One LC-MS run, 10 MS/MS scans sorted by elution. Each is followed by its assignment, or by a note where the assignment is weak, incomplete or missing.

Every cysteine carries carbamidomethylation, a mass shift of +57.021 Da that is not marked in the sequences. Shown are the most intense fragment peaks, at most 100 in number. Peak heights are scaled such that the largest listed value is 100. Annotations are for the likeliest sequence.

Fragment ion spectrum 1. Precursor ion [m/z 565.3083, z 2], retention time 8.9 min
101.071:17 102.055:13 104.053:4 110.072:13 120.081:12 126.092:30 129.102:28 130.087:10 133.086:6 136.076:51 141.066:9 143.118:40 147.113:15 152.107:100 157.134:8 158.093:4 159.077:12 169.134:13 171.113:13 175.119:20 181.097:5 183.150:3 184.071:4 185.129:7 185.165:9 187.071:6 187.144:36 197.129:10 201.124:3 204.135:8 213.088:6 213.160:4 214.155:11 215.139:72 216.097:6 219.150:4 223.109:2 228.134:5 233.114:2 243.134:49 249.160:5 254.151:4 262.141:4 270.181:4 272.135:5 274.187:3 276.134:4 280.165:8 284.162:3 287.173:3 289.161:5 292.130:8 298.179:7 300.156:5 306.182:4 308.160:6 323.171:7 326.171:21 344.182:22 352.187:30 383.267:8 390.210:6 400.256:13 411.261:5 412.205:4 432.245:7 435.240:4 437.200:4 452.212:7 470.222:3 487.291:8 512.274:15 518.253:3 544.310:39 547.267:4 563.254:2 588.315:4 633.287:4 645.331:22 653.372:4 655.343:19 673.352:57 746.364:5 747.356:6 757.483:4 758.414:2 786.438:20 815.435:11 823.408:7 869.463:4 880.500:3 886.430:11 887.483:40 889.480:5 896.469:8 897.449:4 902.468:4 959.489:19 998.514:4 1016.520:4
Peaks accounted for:
imm(E): 102.055
y1-H2O: 129.102
y1-NH3: 130.087
y1: 147.113
y2: 204.135
a2: 215.139
b2: 243.134
internal-IEG: 300.156
b3-H2O: 326.171
b3: 344.182
y3: 400.256
y8-H2O++: 435.240
internal-EGSK[+68.0262]: 470.222
y4: 487.291
y5: 544.310
y6-H2O: 655.343
y6: 673.352
y7: 786.438
y8: 887.483
y9-H2O: 998.514
y9: 1016.520
Call: LETIEGSK[+68.0262]GK (confidence 99%)
Modified residues: crotonylation on K8
Mass error: -0.5 ppm
Backbone bonds with an ion: 9 of 9
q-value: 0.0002
Protein match: Pyruvate dehydrogenase E1 component (aceE, P0AFG9)
Protein positions: 717-726

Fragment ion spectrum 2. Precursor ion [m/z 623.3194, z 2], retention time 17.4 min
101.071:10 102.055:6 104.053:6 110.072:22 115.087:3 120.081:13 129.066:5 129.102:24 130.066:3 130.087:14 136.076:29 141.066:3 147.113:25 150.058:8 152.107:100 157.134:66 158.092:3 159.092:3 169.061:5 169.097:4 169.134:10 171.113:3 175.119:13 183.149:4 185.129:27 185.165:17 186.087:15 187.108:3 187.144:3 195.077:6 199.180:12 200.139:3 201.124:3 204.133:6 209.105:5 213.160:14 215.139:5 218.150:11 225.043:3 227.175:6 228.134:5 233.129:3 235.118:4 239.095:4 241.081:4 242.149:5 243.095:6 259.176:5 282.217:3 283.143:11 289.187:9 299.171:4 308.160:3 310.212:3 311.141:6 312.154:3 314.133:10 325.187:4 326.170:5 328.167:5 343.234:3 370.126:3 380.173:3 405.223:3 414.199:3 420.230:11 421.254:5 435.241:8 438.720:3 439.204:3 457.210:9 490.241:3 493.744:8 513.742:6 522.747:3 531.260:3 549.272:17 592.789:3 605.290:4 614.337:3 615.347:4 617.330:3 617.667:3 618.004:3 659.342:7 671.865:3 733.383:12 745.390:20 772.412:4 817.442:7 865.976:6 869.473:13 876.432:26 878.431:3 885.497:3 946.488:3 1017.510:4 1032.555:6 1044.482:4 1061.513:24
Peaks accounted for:
imm(Q): 101.071
imm(E): 102.055
imm(M): 104.053
y1-H2O: 129.102
y1-NH3: 130.087
y1: 147.113
a2: 157.134
b2: 185.129
y2-H2O: 200.139
y2-NH3: 201.124
y2: 218.150
b3: 242.149
y3: 289.187
internal-LGQ: 299.171
y4: 420.230
y7++: 438.720
internal-MK[+68.0262]E-H2O: 439.204
internal-MK[+68.0262]E: 457.210
y8-H2O++: 493.744
y9-NH3++: 522.747
y9++: 531.260
y5: 549.272
y6: 745.390
y7: 876.432
y9-NH3: 1044.482
y9: 1061.513
Call: ALGQMK[+68.0262]EMAAK (confidence 99%)
Modified residues: crotonylation on K6
Mass error: -1.2 ppm
Backbone bonds with an ion: 9 of 10
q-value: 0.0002
Protein match: Formate acetyltransferase 1 (pflB, P09373)
Protein positions: 230-240

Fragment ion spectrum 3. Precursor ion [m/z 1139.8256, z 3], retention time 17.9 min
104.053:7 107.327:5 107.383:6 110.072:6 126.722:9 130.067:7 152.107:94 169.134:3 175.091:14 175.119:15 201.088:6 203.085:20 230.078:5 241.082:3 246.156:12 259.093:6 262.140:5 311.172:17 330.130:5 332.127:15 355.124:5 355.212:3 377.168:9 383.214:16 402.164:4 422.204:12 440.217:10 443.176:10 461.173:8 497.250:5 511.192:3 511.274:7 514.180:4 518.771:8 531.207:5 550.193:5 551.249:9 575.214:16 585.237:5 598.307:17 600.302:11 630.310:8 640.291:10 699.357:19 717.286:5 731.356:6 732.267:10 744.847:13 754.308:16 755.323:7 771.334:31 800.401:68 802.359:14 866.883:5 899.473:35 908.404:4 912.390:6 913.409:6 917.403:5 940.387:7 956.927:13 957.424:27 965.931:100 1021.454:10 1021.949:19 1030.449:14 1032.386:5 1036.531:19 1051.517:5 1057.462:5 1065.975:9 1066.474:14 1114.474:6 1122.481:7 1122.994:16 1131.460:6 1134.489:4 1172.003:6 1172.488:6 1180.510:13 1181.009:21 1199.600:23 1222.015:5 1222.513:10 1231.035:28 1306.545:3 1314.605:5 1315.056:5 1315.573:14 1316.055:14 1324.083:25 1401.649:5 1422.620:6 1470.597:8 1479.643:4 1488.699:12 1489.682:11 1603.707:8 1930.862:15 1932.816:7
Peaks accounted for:
imm(M): 104.053
imm(H): 110.072
a2: 175.091
y1: 175.119
internal-AE: 201.088
b2: 203.085
internal-DN: 230.078
internal-EE-H2O: 241.082
y2: 246.156
internal-EE: 259.093
internal-NK[+68.0262]: 311.172
internal-AEE: 330.130
b3: 332.127
b6-H2O++: 377.168
y3: 383.214
internal-TDNA: 402.164
internal-ENK[+68.0262]-H2O: 422.204
internal-ENK[+68.0262]: 440.217
internal-PTED: 443.176
b4: 461.173
internal-NK[+68.0262]W: 497.250
y4: 511.274
y9++: 518.771
b5: 575.214
y5: 598.307
y10++: 600.302
y6: 699.357
y13++: 744.847
b6-NH3: 754.308
b6: 771.334
y7: 800.401
y14++: 802.359
y15++: 866.883
y8: 899.473
y16-H2O++: 908.404
y16++: 917.403
b7-NH3: 940.387
y17-H2O++: 956.927
b7: 957.424
y17++: 965.931
y18-H2O++: 1021.454
y18-NH3++: 1021.949
y18++: 1030.449
y9: 1036.531
y19-NH3++: 1057.462
y19++: 1065.975
y19++ isotope: 1066.474
y20-NH3++: 1114.474
y20++: 1122.994
y21-NH3++: 1172.003
y21++: 1180.510
y21++ isotope: 1181.009
y10: 1199.600
y22-H2O++: 1222.015
y22-NH3++: 1222.513
y22++: 1231.035
y11: 1314.605
y23-H2O++: 1315.056
y23-NH3++: 1315.573
y23++: 1324.083
y12: 1401.649
b12-NH3: 1470.597
y13: 1488.699
y14: 1603.707
y17: 1930.862
Call: MAEENK[+68.0262]WTDNAEPTEDSSDYHVTTSQHAR (confidence 99%)
Modified residues: crotonylation on K6
Mass error: +1.8 ppm
Backbone bonds with an ion: 27 of 28
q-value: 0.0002
Protein match: Translation initiation factor IF-2 (infB, P0A706)
Protein positions: 209-237

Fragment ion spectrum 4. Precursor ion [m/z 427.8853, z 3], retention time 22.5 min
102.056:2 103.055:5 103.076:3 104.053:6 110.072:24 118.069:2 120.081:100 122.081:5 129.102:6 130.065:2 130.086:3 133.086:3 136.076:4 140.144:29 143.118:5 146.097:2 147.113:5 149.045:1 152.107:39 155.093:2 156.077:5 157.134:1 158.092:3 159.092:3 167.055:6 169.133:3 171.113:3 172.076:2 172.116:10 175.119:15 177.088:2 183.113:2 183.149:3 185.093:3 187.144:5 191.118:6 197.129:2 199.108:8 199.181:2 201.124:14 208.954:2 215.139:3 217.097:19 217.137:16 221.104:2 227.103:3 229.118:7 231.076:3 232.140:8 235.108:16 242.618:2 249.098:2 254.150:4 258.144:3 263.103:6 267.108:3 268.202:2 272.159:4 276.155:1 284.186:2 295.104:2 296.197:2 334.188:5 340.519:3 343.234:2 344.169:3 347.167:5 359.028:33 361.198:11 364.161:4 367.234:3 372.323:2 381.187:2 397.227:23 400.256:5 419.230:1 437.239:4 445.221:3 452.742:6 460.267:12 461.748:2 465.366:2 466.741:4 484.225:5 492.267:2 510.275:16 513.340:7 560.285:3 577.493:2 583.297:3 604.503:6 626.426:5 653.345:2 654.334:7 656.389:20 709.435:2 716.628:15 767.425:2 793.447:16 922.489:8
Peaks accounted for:
imm(E): 102.056
imm(H): 110.072
imm(F): 120.081
y1-NH3: 158.092
imm(W): 159.092
y1: 175.119
a2: 235.108
b2: 263.103
y7+++: 340.519
y2-NH3: 344.169
y2: 361.198
internal-PEH: 364.161
y5++: 397.227
y6-H2O++: 452.742
y3: 460.267
y6++: 461.748
y7++: 510.275
internal-PEHK[+68.0262]: 560.285
y4: 656.389
y5: 793.447
y6: 922.489
Call: FDPEHK[+68.0262]VWR (confidence 99%)
Modified residues: crotonylation on K6
Mass error: +3.0 ppm
Backbone bonds with an ion: 7 of 8
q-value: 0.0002
Protein match: Lipopolysaccharide export system permease protein LptG (lptG, P0ADC6)
Protein positions: 197-205

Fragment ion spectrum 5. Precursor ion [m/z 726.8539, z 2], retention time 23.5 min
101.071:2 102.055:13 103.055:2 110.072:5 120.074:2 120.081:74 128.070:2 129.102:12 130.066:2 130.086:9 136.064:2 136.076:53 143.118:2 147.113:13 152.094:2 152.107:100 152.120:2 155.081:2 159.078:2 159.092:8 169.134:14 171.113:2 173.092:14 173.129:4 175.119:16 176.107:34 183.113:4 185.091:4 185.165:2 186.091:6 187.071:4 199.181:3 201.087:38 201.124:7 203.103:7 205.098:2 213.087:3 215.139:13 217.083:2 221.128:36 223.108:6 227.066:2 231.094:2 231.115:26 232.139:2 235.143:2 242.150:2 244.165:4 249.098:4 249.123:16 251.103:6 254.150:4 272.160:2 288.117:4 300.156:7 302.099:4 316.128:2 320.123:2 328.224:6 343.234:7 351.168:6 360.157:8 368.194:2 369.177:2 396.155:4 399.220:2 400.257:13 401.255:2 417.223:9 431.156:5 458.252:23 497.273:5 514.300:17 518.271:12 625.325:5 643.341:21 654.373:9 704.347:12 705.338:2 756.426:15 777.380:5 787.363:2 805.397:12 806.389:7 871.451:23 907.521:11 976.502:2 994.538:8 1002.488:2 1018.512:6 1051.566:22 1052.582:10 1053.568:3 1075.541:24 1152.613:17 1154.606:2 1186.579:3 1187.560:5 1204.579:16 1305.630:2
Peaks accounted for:
imm(E): 102.055
imm(F): 120.081
y1-H2O: 129.102
y1-NH3: 130.086
y1: 147.113
a2: 221.128
b2-H2O: 231.115
b2: 249.123
internal-TEG: 288.117
internal-GFD: 320.123
y2: 343.234
b3-H2O: 360.157
internal-NGK[+68.0262]: 368.194
y3: 400.257
y4-NH3: 497.273
y4: 514.300
y5-H2O: 625.325
y5: 643.341
y6: 756.426
y7: 871.451
y8: 1018.512
y9: 1075.541
y10-H2O: 1186.579
y10-NH3: 1187.560
y10: 1204.579
y11: 1305.630
Call: FTEGFDIENGK[+68.0262]K (confidence 99%)
Modified residues: crotonylation on K11
Mass error: -0.0 ppm
Backbone bonds with an ion: 11 of 11
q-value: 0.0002
Protein match: Glycerophosphodiester phosphodiesterase, periplasmic (glpQ, P09394)
Protein positions: 117-128

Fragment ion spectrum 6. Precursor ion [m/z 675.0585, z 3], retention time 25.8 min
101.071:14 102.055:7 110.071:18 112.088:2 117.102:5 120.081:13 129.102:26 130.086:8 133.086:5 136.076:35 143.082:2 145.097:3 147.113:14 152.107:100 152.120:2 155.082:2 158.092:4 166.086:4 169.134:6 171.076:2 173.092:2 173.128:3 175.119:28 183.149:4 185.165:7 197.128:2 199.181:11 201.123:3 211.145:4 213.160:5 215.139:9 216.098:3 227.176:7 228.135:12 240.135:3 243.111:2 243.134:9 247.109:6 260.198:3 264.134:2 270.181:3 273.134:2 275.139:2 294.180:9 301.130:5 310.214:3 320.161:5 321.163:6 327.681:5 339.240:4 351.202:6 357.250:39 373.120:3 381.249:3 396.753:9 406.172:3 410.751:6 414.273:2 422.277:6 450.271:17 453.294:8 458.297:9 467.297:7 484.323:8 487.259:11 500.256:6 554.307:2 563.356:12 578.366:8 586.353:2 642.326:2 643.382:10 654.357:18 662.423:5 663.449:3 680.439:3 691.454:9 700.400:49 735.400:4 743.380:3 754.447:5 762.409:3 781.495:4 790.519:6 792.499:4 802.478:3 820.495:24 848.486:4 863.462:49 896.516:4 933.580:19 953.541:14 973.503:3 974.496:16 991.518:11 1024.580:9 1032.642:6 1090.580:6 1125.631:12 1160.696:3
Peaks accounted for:
imm(Q): 101.071
imm(E): 102.055
y1-H2O: 129.102
y1-NH3: 130.086
imm(Y): 136.076
y1: 147.113
internal-PL-CO: 183.149
internal-VI-CO: 185.165
internal-PL: 211.145
internal-VI: 213.160
a2: 215.139
internal-VQ: 228.135
internal-GGQ: 243.111
b2: 243.134
y2: 260.198
internal-GVI: 270.181
internal-PK[+68.0262]: 294.180
y3-H2O: 339.240
internal-PK[+68.0262]G: 351.202
y3: 357.250
internal-QYGG: 406.172
b7++: 410.751
internal-KPK[+68.0262]: 422.277
b4-H2O: 450.271
y4: 458.297
b8++: 467.297
y9-H2O++: 487.259
internal-PK[+68.0262]GVI: 563.356
y5: 586.353
y6: 643.382
internal-PK[+68.0262]GVIV: 662.423
y7: 700.400
a7: 792.499
b7-H2O: 802.478
b7: 820.495
y8: 863.462
b8: 933.580
y9-H2O: 973.503
y9-NH3: 974.496
y9: 991.518
b9: 1032.642
y10: 1090.580
b10: 1160.696
Call: IEKPK[+68.0262]GVIVQYGGQTPLK (confidence 60%); or IEK[+68.0262]PKGVIVQYGGQTPLK (confidence 40%)
The doubt is over which residue is modified.
Protein match: Carbamoyl phosphate synthase large chain (carB, P63737)
Protein positions: 632-649

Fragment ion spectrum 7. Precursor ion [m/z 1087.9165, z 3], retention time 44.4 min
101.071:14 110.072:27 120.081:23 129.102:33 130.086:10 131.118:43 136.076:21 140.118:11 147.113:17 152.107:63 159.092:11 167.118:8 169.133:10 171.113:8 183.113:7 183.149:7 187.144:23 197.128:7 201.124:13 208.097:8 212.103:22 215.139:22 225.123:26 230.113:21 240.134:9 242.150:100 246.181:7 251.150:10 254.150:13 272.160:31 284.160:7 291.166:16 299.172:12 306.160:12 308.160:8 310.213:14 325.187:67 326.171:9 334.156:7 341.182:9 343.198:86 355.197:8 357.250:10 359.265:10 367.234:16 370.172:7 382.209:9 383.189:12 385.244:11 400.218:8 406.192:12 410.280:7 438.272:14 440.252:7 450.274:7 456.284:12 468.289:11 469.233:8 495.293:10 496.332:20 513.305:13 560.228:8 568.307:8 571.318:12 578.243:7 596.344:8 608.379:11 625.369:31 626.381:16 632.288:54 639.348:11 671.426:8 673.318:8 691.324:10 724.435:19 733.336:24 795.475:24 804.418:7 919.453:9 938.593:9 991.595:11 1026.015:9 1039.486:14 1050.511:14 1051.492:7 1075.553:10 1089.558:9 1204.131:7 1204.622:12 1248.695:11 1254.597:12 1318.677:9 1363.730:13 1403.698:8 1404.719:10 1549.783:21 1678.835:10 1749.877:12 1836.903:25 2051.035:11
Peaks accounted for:
imm(Q): 101.071
imm(H): 110.072
y1-H2O: 129.102
y1-NH3: 130.086
y1: 147.113
internal-LG: 171.113
internal-TV-H2O: 183.113
internal-TL-CO: 187.144
internal-TL-H2O: 197.128
internal-TV: 201.124
internal-QT-H2O: 212.103
internal-TL: 215.139
b2-NH3: 225.123
internal-QT: 230.113
b2: 242.150
y2: 246.181
internal-HL: 251.150
internal-TLG-H2O: 254.150
internal-TLG: 272.160
b3-H2O: 325.187
b3-NH3: 326.171
b3: 343.198
y3: 359.265
internal-K[+68.0262]AV: 367.234
internal-TLGL: 385.244
internal-QTLG: 400.218
b4-H2O: 438.272
b4: 456.284
b5-H2O: 495.293
b5: 513.305
b6-H2O: 608.379
y5: 625.369
b6: 626.381
y6: 724.435
y7: 795.475
y8: 991.595
y18++: 1026.015
y19++: 1075.553
y22++: 1204.131
y10: 1248.695
y24++: 1318.677
y11: 1363.730
y13: 1549.783
y14: 1678.835
y15: 1749.877
y16: 1836.903
y18: 2051.035
Call: LQTLGLTQGTVVTISAEGEDEQK[+68.0262]AVEHLVK (confidence 99%)
Modified residues: crotonylation on K23
Mass error: +4.2 ppm
Backbone bonds with an ion: 21 of 29
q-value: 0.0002
Protein match: Phosphocarrier protein HPr (ptsH, P0AA06)
Protein positions: 50-79

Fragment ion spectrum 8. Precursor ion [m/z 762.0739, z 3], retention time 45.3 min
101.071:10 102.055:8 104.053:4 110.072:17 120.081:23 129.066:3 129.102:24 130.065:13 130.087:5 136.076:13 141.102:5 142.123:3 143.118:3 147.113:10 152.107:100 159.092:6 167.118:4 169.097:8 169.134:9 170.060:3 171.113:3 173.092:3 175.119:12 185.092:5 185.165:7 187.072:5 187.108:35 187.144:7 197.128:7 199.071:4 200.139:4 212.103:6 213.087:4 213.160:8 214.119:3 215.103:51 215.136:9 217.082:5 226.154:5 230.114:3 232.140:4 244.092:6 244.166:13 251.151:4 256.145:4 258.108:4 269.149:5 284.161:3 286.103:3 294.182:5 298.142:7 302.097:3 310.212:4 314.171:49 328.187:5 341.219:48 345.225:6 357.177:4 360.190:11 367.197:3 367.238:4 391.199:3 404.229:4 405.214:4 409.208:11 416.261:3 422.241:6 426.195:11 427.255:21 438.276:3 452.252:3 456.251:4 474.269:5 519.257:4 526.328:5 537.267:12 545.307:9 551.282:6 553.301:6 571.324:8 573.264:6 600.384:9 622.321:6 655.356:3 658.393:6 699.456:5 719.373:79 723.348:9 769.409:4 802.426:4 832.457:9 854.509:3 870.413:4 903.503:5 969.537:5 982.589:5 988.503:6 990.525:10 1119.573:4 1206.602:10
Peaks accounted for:
imm(Q): 101.071
imm(E): 102.055
imm(F): 120.081
y1-H2O: 129.102
y1-NH3: 130.087
y1: 147.113
a2: 187.108
b2: 215.103
internal-DAG: 244.092
y2: 294.182
internal-PAE: 298.142
b3: 314.171
internal-LVD: 328.187
internal-DAGL: 357.177
y6++: 360.190
y3-H2O: 404.229
y3-NH3: 405.214
y3: 422.241
b4: 427.255
y8++: 452.252
b5: 526.328
y4: 551.282
internal-PAEQF: 573.264
y5: 622.321
y6: 719.373
b8: 769.409
y7: 832.457
y8: 903.503
y9: 990.525
y10: 1119.573
y11: 1206.602
Call: DVVLVDAGLK[+68.0262]SESAIPAEQFK (confidence 99%)
Modified residues: crotonylation on K10
Mass error: +0.0 ppm
Backbone bonds with an ion: 16 of 20
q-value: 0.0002
Protein match: Small ribosomal subunit protein bS1 (rpsA, P0AG69)
Protein positions: 34-54

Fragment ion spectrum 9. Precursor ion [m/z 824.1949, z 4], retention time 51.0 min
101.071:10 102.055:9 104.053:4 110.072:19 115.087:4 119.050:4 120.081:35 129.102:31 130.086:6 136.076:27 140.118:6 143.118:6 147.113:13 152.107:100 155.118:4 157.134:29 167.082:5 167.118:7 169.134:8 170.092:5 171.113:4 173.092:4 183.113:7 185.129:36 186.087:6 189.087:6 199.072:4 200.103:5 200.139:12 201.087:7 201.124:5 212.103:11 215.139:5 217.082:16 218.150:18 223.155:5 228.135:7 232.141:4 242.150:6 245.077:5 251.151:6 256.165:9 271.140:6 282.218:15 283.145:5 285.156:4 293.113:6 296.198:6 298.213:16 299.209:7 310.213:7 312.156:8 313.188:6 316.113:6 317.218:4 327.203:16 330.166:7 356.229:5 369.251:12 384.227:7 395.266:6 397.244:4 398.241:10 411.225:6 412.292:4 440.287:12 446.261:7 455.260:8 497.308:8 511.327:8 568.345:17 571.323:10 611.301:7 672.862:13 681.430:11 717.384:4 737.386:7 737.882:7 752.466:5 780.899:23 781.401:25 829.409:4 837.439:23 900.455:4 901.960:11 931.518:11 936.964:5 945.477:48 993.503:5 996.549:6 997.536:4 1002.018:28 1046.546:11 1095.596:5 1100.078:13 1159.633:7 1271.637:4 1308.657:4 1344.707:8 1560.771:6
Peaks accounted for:
imm(Q): 101.071
imm(E): 102.055
y1-H2O: 129.102
y1-NH3: 130.086
internal-GI-CO: 143.118
y1: 147.113
a2: 157.134
b2-H2O: 167.118
internal-GI: 171.113
internal-AE-CO: 173.092
b2: 185.129
internal-GQ: 186.087
internal-SE-CO: 189.087
internal-SE-H2O: 199.072
internal-AAG: 200.103
y2-H2O: 200.139
internal-AE: 201.087
y2-NH3: 201.124
internal-TL: 215.139
internal-SE: 217.082
y2: 218.150
internal-QI: 242.150
internal-ED: 245.077
internal-LAA: 256.165
internal-AAAG: 271.140
internal-K[+68.0262]I-CO: 282.218
internal-VK[+68.0262]: 296.198
b3: 298.213
y3-H2O: 299.209
internal-K[+68.0262]I: 310.213
internal-ISE-H2O: 312.156
internal-AAGI: 313.188
internal-AED: 316.113
y3: 317.218
internal-LAAA: 327.203
internal-ISE: 330.166
b4: 369.251
internal-K[+68.0262]IS: 397.244
internal-DVK[+68.0262]: 411.225
a5: 412.292
b5: 440.287
y4: 446.261
b6: 511.327
b7: 568.345
y12++: 672.862
b8: 681.430
y6: 717.384
y13++: 737.386
y13++ isotope: 737.882
b9: 752.466
y14++: 780.899
y14++ isotope: 781.401
y15++: 837.439
y16++: 901.960
y8: 931.518
y17-NH3++: 936.964
y17++: 945.477
y18-NH3++: 993.503
y18++: 1002.018
y9: 1046.546
b12: 1095.596
y19++: 1100.078
y10: 1159.633
y22++: 1271.637
y12: 1344.707
Call: AILAAAGIAEDVK[+68.0262]ISELSEGQIDTLRDEVAK (confidence 99%)
Modified residues: crotonylation on K13
Mass error: +3.1 ppm
Backbone bonds with an ion: 24 of 30
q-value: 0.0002
Protein match: Small ribosomal subunit protein uS13 (rpsM, P0A7T1)
Protein positions: 32-62

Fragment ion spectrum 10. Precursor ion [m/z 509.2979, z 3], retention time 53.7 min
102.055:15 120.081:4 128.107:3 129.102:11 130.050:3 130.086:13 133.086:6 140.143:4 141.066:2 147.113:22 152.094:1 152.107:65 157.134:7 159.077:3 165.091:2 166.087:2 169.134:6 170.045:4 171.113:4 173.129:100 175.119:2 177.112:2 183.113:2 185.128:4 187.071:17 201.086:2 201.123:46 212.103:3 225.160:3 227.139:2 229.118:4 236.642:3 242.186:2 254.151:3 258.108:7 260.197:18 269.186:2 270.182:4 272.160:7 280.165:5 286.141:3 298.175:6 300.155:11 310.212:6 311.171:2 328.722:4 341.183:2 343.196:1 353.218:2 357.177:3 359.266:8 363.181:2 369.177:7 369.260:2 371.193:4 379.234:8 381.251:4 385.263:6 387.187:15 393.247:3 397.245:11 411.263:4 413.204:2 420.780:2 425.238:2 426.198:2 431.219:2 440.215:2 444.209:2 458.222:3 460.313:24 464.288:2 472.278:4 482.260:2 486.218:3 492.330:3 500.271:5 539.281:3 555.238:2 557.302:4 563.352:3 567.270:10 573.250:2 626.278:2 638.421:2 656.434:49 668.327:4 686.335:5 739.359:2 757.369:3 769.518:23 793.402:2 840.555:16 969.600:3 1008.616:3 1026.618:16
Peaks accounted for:
imm(E): 102.055
y1-H2O: 129.102
y1-NH3: 130.086
y1: 147.113
internal-LA-CO: 157.134
internal-AD-CO: 159.077
internal-IG: 171.113
a2: 173.129
b2-H2O: 183.113
internal-LA: 185.128
internal-AD: 187.071
internal-EA: 201.086
b2: 201.123
internal-DI: 229.118
y2-H2O: 242.186
b3-H2O: 254.151
internal-GEA: 258.108
y2: 260.197
internal-K[+68.0262]T-CO: 270.182
b3: 272.160
internal-K[+68.0262]T-H2O: 280.165
internal-DIG: 286.141
internal-K[+68.0262]T: 298.175
internal-LAD: 300.155
internal-LK[+68.0262]: 310.212
y5++: 328.722
internal-ADIG: 357.177
y3: 359.266
b4-H2O: 369.177
internal-IGEA: 371.193
internal-K[+68.0262]TV-H2O: 379.234
internal-ALK[+68.0262]: 381.251
y6++: 385.263
b4: 387.187
internal-LK[+68.0262]T-H2O: 393.247
internal-K[+68.0262]TV: 397.245
internal-LK[+68.0262]T: 411.263
y7++: 420.780
y4: 460.313
a5: 472.278
b5-H2O: 482.260
b5: 500.271
b6-H2O: 539.281
y5-H2O: 638.421
y5: 656.434
b7-H2O: 668.327
b7: 686.335
b8-H2O: 739.359
b8: 757.369
y6: 769.518
y7: 840.555
y8: 969.600
y9-H2O: 1008.616
y9: 1026.618
Call: SLADIGEALK[+68.0262]TVLK (confidence 99%)
Modified residues: crotonylation on K10
Mass error: -2.9 ppm
Backbone bonds with an ion: 12 of 13
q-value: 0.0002
Protein match: Succinate--CoA ligase [ADP-forming] subunit alpha (sucD, P0AGF1)
Protein positions: 276-289

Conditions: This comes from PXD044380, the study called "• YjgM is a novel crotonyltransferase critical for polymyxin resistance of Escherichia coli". The sample analysed here came from Escherichia coli. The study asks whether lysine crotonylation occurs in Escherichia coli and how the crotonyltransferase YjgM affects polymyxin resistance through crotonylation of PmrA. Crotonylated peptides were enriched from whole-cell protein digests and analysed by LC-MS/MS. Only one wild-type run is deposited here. Whole-cell protein digested with trypsin; crotonyl-lysine peptides enriched with anti-crotonyl resin; nanoLC on a 15 cm C18 column with a 40 min gradient; NSI Q Exactive Plus MS/MS. The sample: material: whole-cell protein; genotype: wild type; extract: crotonyl-lysine peptide enrichment. The protein sample was treated with trypsin for digestion. Dissociation method: HCD.